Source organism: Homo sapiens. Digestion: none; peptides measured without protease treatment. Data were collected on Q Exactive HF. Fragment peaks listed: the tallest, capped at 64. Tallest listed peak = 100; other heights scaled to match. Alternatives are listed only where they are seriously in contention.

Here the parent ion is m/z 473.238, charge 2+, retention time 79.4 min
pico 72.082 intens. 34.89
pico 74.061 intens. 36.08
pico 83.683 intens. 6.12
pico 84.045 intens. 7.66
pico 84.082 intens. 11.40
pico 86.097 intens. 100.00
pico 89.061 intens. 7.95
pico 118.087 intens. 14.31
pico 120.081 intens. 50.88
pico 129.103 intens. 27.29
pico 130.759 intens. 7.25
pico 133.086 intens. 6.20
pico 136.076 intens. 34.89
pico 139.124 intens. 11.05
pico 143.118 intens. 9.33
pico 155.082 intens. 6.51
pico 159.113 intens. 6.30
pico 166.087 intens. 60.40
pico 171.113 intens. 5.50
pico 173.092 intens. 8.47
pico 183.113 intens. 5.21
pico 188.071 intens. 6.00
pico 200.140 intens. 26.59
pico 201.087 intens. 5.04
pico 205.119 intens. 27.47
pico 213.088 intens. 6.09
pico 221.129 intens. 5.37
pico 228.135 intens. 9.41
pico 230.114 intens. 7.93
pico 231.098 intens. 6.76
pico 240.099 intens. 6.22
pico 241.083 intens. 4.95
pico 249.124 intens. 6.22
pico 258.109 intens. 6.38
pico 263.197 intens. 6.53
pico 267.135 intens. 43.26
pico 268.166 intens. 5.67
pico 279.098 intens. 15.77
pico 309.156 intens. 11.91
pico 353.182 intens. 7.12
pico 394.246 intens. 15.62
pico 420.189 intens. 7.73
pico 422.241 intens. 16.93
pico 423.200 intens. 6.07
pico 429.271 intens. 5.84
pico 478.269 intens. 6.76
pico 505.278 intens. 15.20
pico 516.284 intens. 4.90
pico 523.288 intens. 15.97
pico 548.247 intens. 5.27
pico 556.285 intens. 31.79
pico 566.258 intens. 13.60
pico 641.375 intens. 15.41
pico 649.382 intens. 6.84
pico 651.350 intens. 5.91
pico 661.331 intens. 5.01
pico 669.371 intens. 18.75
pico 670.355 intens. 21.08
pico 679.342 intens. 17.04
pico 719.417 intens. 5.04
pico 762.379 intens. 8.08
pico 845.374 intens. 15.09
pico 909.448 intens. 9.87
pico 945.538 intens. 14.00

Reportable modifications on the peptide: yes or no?
No modifications to list.

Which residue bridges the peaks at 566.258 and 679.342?
The gap comes to 113.084. The residue that fits is leucine or isoleucine (L/I), residue mass 113.084.

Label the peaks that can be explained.
166.087 = y1, 267.135 = y2, 258.109 = b2, 566.258 = b6, 679.342 = b7, 249.124 = y2-H2O, 516.284 = y5-H2O, 670.355 = y7-H2O, 240.099 = b2-H2O, 241.083 = b2-NH3, 548.247 = b6-H2O, 661.331 = b7-H2O, 762.379 = b8-H2O, 230.114 = a2, 651.350 = a7, 268.166 = internal-PGL, 309.156 = internal-PGPG, 422.241 = internal-PGPGL, 523.288 = internal-PGPGLT, 74.061 = immonium T, 84.045 = immonium E-H2O, 86.097 = immonium L/I, 120.081 = immonium F

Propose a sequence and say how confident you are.
1. QEPGPGLTF - 0.99

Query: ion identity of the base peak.
m/z 86.097 is immonium L/I: the immonium ion of leucine or isoleucine.